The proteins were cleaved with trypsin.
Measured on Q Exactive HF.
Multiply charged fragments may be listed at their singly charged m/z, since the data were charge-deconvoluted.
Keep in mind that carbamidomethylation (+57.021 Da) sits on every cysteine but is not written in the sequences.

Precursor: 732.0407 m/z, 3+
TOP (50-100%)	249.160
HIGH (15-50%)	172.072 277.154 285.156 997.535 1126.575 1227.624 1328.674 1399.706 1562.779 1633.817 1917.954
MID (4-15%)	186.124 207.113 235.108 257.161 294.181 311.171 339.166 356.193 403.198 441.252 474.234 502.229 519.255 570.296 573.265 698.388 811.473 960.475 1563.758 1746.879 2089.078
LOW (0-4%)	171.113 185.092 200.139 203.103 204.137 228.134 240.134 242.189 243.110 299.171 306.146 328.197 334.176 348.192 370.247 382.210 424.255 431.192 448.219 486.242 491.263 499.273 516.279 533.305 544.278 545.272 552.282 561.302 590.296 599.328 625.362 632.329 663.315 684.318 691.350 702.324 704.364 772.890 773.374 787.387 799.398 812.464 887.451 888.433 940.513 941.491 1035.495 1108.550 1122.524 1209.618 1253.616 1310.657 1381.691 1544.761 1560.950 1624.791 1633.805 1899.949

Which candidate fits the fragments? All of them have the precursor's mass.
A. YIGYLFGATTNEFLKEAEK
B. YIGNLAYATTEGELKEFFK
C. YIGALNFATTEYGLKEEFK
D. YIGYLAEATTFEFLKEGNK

Choice B, YIGNLAYATTEGELKEFFK. The counts of b and y ions that match are 3 for A, 20 for B, 6 for C and 3 for D.

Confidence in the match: very high
Explained peaks:
- 249.160: a2
- 1328.674: y11
- 1399.706: y12
- 1562.779: y13
- 285.156: int IGN
- 1227.624: y10
- 997.535: y8
- 1917.954: y17
- 277.154: b2
- 1126.575: y9
- 172.072: int GN
- 356.193: int GNLA
- 235.108: int AY
- 294.181: y2
- 570.296: y4
- 207.113: int AY-28
- 811.473: y6
- 441.252: y3
- 698.388: y5
- 1746.879: y15
- 228.134: int NL
- 334.176: b3
- 1633.805: y14
- 552.282: y4-18
- 448.219: b4
- 691.350: y12-18^2+
- 200.139: int NL-28
- 299.171: int NLA
- 306.146: int AYA
- 431.192: b4-17
- 561.302: b5
- 772.890: y13-18^2+
- 1381.691: y12-18
- 1899.949: y17-18
- 533.305: a5
- 773.374: y13-17^2+
- 185.092: int TT-18
- 348.192: int LAY
- 940.513: y7
- 171.113: int IG
- 203.103: int TT
- 499.273: y8^2+
- 1310.657: y11-18
- 1544.761: y13-18
- 1209.618: y10-18
- 544.278: b5-17